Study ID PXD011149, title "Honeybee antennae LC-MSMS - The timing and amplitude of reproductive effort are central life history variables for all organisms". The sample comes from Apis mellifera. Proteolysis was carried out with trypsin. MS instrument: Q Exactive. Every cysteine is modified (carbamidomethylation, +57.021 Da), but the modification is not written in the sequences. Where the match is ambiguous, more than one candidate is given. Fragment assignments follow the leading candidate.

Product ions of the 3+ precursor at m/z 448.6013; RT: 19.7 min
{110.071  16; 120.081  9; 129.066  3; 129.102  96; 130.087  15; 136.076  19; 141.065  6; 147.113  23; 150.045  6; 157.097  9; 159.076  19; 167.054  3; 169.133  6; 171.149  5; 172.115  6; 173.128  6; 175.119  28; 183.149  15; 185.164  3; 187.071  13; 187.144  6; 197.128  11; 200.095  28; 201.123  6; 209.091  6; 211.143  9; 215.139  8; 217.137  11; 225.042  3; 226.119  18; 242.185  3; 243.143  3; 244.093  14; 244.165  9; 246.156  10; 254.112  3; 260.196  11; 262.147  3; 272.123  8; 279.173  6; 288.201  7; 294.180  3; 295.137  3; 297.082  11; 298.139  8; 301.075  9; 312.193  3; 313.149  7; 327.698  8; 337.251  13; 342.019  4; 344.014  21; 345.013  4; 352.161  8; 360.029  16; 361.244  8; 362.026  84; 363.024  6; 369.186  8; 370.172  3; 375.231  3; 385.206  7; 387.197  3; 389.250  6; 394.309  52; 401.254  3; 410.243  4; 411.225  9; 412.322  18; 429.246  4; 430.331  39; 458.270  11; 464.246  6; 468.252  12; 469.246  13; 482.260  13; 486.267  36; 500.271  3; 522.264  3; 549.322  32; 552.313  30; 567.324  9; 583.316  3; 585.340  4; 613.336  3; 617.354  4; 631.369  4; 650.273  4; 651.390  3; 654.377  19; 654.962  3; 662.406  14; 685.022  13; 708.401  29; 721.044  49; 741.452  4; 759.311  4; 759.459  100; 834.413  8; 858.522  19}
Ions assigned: y7 at 759.46, a2 at 129.10, b5 at 486.27, y5 at 549.32, y1 at 147.11, y8 at 858.52, b3-H2O at 226.12, y1-NH3 at 130.09, y6 at 662.41, b5-H2O at 468.25, a5 at 458.27, y2 at 260.20, b2 at 157.10, b6-H2O at 567.32, y3 at 361.24, y7-H2O at 741.45, int SNKV at 429.25, b6 at 585.34, int PLT-H2O at 294.18, y2-H2O at 242.19, int PLTST at 500.27, int GSNK at 387.20, int PLT at 312.19
Suggested sequence: VGSNKVPLTSTLK
Estimated confidence: 99%
Alternatives: none found
Molecular formula: C59H106N16O19
Theoretical neutral mass: 1342.7820 Da
Cleavages seen: 8 of 12
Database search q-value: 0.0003
From protein: Calcium-transporting ATPase (410371, A0A7M7GXB9)
Residues: 530-542
Taxon: Apis mellifera
Measured neutral mass: 1342.782 Da
Stretches of unproven order: V1-G2, S3-K5, T9-S10